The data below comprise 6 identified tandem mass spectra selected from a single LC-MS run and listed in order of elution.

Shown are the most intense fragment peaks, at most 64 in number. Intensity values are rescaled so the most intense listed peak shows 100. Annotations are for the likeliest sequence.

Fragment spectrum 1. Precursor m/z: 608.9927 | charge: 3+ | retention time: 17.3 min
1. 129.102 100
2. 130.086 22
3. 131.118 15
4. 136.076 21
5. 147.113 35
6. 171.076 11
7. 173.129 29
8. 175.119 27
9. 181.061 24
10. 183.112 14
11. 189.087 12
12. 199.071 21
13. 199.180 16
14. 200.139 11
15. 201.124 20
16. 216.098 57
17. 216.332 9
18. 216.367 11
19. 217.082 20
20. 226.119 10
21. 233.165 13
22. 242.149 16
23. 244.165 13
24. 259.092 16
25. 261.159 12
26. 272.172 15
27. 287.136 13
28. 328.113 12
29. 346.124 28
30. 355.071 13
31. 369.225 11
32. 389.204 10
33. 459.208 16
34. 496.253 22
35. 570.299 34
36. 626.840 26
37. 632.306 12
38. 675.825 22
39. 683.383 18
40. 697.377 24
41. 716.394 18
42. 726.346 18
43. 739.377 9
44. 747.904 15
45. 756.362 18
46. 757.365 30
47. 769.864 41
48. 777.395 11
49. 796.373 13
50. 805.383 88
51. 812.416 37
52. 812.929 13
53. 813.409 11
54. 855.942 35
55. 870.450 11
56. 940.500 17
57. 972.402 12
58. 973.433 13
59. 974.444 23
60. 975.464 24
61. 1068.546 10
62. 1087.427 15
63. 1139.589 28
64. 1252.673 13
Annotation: y1 +K = 147.113, y5 = 697.377, y7 +KD = 940.500, y8 +Q = 1068.546, y9 +A = 1139.589, y9²⁺ = 570.299, y10 +I = 1252.673, y10²⁺ = 626.840, y11²⁺ +I = 683.383, y12²⁺ +E = 747.904, y14²⁺ +SE = 855.942, b2 +LS = 201.124, b4 +EE = 459.208, y1-H2O = 129.102, y1-NH3 = 130.086, b2-H2O = 183.112, a2 = 173.129, internal SEE-H2O = 328.113, internal SEE = 346.124
Call: LSEEIIAQKDEQHRK picked at isotope +1 - 0.99
Calculated monoisotopic mass: 1822.9537 Da
Matched intensity: 37%
From protein: Muscle myosin heavy chain (EmuJ_000235050, A0A087W1Y6)

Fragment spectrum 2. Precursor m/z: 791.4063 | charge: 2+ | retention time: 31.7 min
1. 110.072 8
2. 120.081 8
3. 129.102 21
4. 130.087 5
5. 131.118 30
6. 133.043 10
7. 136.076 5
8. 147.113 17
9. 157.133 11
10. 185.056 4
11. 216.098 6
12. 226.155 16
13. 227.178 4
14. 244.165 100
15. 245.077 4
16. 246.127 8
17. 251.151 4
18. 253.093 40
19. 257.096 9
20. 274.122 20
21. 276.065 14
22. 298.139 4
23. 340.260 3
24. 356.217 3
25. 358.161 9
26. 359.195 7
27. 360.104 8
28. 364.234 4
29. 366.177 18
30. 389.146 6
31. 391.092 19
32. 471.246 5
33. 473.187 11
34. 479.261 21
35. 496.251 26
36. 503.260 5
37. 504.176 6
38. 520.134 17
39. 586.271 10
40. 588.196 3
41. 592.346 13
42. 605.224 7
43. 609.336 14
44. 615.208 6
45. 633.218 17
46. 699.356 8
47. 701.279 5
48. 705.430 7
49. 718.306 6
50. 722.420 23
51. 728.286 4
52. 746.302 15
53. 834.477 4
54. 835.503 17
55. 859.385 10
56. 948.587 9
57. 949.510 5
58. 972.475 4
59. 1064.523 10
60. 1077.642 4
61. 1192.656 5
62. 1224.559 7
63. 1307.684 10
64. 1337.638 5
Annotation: y1 +K = 147.113, y2 +P = 244.165, y3 +D = 359.195, y4 +H = 496.251, y5 +I = 609.336, y6 +L = 722.420, y7 +I = 835.503, y8 +L = 948.587, y10 +DE = 1192.656, y11 +D = 1307.684, b2 +IC[Carbamidomethyl] = 274.122, b3 +D = 389.146, b4 +D = 504.176, b5 +E = 633.218, b6 +L = 746.302, b7 +I = 859.385, b8 +L = 972.475, b11 +IHD = 1337.638, y1-H2O = 129.102, y1-NH3 = 130.087, y2-H2O = 226.155, b5-H2O = 615.208, b6-H2O = 728.286, a2 = 246.127, a5 = 605.224, a6 = 718.306, internal DE = 245.077, internal IH = 251.151, internal HD = 253.093, internal C[Carbamidomethyl]D = 276.065, internal LIL = 340.260, internal ELI = 356.217, internal DEL = 358.161, internal DDE = 360.104, internal LIH = 364.234, internal IHD = 366.177, internal C[Carbamidomethyl]DD = 391.092, internal DELI = 471.246, internal DDEL = 473.187, internal LIHD = 479.261, internal C[Carbamidomethyl]DDE = 520.134, H immonium = 110.072, C(cam) immonium = 133.043
Call: IC[Carbamidomethyl]DDELILIHDPK picked at isotope +1 - 0.99
Calculated monoisotopic mass: 1579.7916 Da
Matched intensity: 78%
From protein: T-complex protein 1 subunit alpha (EmuJ_000826700, A0A068YEM2)

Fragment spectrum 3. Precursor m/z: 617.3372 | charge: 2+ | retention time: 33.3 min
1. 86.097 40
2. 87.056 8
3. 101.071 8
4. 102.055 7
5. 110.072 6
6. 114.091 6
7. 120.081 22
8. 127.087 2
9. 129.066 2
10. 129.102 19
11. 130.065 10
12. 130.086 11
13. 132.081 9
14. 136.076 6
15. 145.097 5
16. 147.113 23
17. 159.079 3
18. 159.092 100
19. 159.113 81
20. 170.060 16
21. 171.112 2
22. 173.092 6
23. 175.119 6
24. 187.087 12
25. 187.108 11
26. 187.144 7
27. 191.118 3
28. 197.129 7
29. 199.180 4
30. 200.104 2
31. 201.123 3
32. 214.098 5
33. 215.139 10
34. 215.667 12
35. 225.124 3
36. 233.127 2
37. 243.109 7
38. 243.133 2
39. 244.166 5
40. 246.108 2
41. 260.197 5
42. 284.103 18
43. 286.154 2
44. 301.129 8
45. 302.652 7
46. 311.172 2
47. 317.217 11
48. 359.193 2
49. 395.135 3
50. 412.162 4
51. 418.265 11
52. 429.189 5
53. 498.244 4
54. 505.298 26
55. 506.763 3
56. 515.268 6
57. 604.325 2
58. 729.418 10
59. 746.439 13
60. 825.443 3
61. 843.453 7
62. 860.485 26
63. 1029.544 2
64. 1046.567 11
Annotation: y1 +K = 147.113, y2 +L = 260.197, y3 +G = 317.217, y4 +T = 418.265, y5 +S = 505.298, y7 +QL = 746.439, y8 +N = 860.485, y9 +W = 1046.567, b2 +SV = 187.108, y1-H2O = 129.102, y1-NH3 = 130.086, y7-NH3 = 729.418, y8-NH3 = 843.453, y9-NH3 = 1029.544, y9-NH3²⁺ = 515.268, a2 = 159.113, internal GL = 171.112, internal LS = 201.123, internal NQ = 243.109, internal STG = 246.108, internal VW = 286.154, internal WN = 301.129, internal LSTG = 359.193, internal WNQ = 429.189, L/I immonium = 86.097, N immonium = 87.056, Q immonium = 101.071, W immonium = 159.092
Call: SVWNQLSTGLK picked at isotope +1 - 0.99
Calculated monoisotopic mass: 1231.6561 Da
Matched intensity: 67%
From protein: Alpha actinin sarcomeric (EmuJ_000856100, A0A068Y8Y2)

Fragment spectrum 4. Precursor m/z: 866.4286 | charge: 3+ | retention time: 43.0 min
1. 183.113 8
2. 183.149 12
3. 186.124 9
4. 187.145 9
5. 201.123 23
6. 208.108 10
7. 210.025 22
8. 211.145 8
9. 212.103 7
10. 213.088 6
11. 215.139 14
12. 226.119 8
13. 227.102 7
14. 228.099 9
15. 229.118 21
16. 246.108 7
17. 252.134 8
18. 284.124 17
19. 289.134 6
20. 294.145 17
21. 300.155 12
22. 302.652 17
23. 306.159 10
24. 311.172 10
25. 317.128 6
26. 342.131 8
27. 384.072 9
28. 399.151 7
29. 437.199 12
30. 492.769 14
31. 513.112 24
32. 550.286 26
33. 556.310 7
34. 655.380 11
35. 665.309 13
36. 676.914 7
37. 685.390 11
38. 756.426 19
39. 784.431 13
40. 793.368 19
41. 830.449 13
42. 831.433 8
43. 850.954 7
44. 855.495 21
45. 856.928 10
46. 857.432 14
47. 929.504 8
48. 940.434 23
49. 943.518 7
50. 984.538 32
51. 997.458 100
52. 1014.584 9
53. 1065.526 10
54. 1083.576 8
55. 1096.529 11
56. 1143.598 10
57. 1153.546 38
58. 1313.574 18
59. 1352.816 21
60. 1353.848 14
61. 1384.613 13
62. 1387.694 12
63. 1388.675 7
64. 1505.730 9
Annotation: y2 +MR = 306.159, y3 +M = 437.199, y4 +L = 550.286, y5 +D = 665.309, y6 +Q = 793.368, y7 +F = 940.434, y8 +G = 997.458, y9 +V = 1096.529, y10 +G = 1153.546, y11 +C[Carbamidomethyl] = 1313.574, y12 +A = 1384.613, b2 +TV = 201.123, b7 = 685.390, b8 +A = 756.426, b9 +V = 855.495, b10 +E = 984.538, b10²⁺ = 492.769, y2-NH3 = 289.134, b2-H2O = 183.113, internal GK = 186.124, internal VE = 229.118, internal GEI = 300.155, internal C[Carbamidomethyl]GV = 317.128
Call: TVGKGEIAVEVEAC[Carbamidomethyl]GVGFQDLMMR picked at isotope +1 - 0.99
Calculated monoisotopic mass: 2595.2495 Da
Matched intensity: 51%
From protein: Synaptic vesicle membrane protein VAT 1 (EmuJ_000935200, A0A068YH49)

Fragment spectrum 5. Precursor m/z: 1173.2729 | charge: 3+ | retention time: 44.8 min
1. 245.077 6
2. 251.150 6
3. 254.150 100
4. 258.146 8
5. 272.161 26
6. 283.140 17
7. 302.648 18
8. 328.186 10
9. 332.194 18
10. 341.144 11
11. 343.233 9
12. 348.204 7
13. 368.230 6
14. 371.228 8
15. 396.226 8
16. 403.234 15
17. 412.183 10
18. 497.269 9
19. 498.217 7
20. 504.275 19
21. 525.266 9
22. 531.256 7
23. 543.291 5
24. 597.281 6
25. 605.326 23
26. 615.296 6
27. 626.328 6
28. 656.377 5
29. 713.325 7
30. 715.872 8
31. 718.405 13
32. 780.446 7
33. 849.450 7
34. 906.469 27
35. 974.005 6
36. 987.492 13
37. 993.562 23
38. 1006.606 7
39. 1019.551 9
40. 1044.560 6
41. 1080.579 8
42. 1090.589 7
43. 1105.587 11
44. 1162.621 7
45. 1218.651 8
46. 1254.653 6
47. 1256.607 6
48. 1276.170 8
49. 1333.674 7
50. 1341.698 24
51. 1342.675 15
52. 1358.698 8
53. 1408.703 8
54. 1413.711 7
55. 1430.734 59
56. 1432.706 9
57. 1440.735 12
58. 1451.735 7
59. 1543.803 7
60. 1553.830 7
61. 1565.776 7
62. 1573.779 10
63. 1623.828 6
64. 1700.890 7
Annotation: y3 +GQK = 332.194, y4 +A = 403.234, y5 +T = 504.275, y6 +T = 605.326, y7 +L = 718.405, y8 +M = 849.450, y9 +G = 906.469, y10 +I = 1019.551, y11 +A = 1090.589, y14 +GGE = 1333.674, y15 +P = 1430.734, y15²⁺ = 715.872, y16 +L = 1543.803, y21²⁺ = 1105.587, y24²⁺ +DLI = 1276.170, y27²⁺ +STY = 1451.735, y29²⁺ +DE = 1573.779, b3 +GTL = 272.161, b4 +V = 371.228, b6 +DE = 615.296, b17²⁺ = 987.492, y2-NH3 = 258.146, y15-NH3 = 1413.711, b3-H2O = 254.150, b6-H2O = 597.281, a4 = 343.233, internal DE = 245.077, internal IH = 251.150, internal LVD = 328.186, internal PGGE = 341.144, internal PIH = 348.204, internal PGGEA = 412.183, internal PGGEAI = 525.266
Call: GTLVDESTYDLIYRPIHLPGGEAIGMLTTAGQK picked at isotope +1 - 0.99
Calculated monoisotopic mass: 3515.7970 Da
Matched intensity: 64%
From protein: 2-phosphoxylose phosphatase 1 (EmuJ_000391250, A0A068Y3M1)

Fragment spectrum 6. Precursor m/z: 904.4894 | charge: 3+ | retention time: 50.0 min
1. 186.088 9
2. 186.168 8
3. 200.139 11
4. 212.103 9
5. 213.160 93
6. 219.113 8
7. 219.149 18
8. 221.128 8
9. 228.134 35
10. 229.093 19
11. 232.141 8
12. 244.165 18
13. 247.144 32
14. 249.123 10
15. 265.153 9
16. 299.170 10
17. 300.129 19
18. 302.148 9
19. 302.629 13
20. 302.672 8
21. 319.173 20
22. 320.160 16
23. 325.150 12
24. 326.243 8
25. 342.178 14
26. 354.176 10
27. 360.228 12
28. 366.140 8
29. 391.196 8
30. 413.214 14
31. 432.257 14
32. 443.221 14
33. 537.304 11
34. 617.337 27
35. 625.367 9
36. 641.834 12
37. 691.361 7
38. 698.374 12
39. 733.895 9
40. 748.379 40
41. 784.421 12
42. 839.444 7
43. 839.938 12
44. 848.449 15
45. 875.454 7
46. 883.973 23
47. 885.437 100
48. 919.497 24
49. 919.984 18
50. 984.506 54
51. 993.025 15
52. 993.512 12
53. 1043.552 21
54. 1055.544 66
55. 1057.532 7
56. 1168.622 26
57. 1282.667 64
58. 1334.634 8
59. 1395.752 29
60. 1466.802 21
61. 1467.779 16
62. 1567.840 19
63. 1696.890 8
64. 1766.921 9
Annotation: y2 +GR = 232.141, y3 +S = 319.173, y4 +L = 432.257, y6 +NA = 617.337, y7 +M = 748.379, y8 +H = 885.437, y8²⁺ = 443.221, y9 +V = 984.506, y10 +A = 1055.544, y11 +L = 1168.622, y12 +N = 1282.667, y12²⁺ = 641.834, y13 +I = 1395.752, y13²⁺ = 698.374, y14 +A = 1466.802, y14²⁺ = 733.895, y15 +T = 1567.840, y15²⁺ = 784.421, y16²⁺ +Q = 848.449, y17 +A = 1766.921, y17²⁺ = 883.973, y18²⁺ +A = 919.497, y19²⁺ +F = 993.025, y20²⁺ +T = 1043.552, b2 +LV = 213.160, b3 +L = 326.243, b6 +NNA = 625.367, y3-NH3 = 302.148, y16-H2O²⁺ = 839.444, y16-NH3²⁺ = 839.938, y17-NH3²⁺ = 875.454, b5-NH3 = 537.304, internal NA = 186.088, internal LN-CO = 200.139, internal FA = 219.113, internal TF-CO = 221.128, internal LN = 228.134, internal NN = 229.093, internal TF = 249.123, internal AIN = 299.170, internal NNA = 300.129, internal ATF = 320.160, internal LNN = 342.178, internal ATFA = 391.196, internal LNNA = 413.214
Call: LVLNNATFAAQTAINLAVHMNALSGR picked at isotope +1 - 0.99
Calculated monoisotopic mass: 2709.4385 Da
Matched intensity: 81%
From protein: Pseudouridine metabolizing bifunctional protein (EmuJ_001035600, A0A068YDK4)

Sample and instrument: This one is from Echinococcus multilocularis. Conditions of this sample: material: metacestode vesicle tissue; method: nanoLC C18, Q Exactive, data-dependent label-free. Digest: trypsin. Fragmented using HCD.